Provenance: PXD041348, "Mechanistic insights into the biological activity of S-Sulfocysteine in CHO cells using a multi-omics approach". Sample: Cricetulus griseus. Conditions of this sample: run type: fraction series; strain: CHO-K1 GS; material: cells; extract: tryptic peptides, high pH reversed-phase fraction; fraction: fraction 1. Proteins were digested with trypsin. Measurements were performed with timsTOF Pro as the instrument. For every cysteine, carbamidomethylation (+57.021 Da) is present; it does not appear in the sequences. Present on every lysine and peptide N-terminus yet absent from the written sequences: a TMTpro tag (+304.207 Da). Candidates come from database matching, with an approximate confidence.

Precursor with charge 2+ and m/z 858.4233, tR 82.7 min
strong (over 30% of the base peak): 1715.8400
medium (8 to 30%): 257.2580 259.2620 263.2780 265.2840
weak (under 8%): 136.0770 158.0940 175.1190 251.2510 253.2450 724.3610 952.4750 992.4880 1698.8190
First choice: GSEADIDEGLYSR (0.90)
Molecular formula: C66[13C]7H115N17[15N]2O28 | Monoisotopic mass: 1714.8334 Da | Error: -0.8 ppm | Share of listed intensity explained: 66% | Taxon: Cricetulus griseus | Neutral mass: 1714.832 Da | Residues the ladder does not order: G1-D5, I6-D7, E8-S12
Ion assignments: 1715.8400: prec, 136.0770: imm. Y, 724.3610: y6, 175.1190: y1, 992.4880: b7, 952.4750: y8, 158.0940: y1-NH3